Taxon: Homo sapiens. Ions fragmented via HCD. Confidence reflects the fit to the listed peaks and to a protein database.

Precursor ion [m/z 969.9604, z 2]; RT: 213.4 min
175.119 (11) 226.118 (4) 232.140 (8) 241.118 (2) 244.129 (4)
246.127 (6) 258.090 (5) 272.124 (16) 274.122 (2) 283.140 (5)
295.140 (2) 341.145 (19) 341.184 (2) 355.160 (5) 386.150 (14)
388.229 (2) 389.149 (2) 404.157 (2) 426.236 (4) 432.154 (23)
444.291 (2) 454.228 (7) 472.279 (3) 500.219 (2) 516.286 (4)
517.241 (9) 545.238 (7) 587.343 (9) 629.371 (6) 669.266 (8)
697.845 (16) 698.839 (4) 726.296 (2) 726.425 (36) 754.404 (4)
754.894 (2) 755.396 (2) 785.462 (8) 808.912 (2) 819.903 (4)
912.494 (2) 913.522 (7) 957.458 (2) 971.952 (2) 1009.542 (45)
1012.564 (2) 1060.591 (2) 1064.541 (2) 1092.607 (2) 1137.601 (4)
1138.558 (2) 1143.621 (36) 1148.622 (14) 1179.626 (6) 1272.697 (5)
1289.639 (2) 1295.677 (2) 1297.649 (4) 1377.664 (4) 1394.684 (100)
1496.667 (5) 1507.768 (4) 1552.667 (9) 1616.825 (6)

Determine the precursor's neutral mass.
(m/z − 1.00728) × 2 = 1937.906 Da.

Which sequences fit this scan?
DGVC[+57.0215]IPC[+57.0215]QPGEPGQLVGR
Posterior probability: 0.99
Alternative assignments: none

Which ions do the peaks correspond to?
* 175.119 = y(1)
* 232.140 = y(2)
* 444.291 = y(4)
* 629.371 = y(6)
* 726.425 = y(7)
* 912.494 = y(9)
* 1009.542 = y(10)
* 1137.601 = y(11)
* 1394.684 = y(13)
* 697.845 = y(13)^2+
* 1507.768 = y(14)
* 272.124 = b(3)
* 432.154 = b(4)
* 545.238 = b(5)
* 1377.664 = y(13)-NH3
* 244.129 = a(3)
* 404.157 = a(4)
* 517.241 = a(5)
* 226.118 = internal-QP
* 246.127 = internal-C[+57.0215]I-CO
* 258.090 = internal-PC[+57.0215]
* 274.122 = internal-C[+57.0215]I
* 283.140 = internal-QPG
* 341.145 = internal-GEPG
* 386.150 = internal-PC[+57.0215]Q
* 669.266 = internal-PC[+57.0215]QPGE

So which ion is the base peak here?
The peak at m/z 1394.684 is y(13): the last 13 residues (PCQPGEPGQLVGR), charge 1+.

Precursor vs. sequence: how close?
The deviation from the calculated m/z of 969.9617 is -1.3 ppm.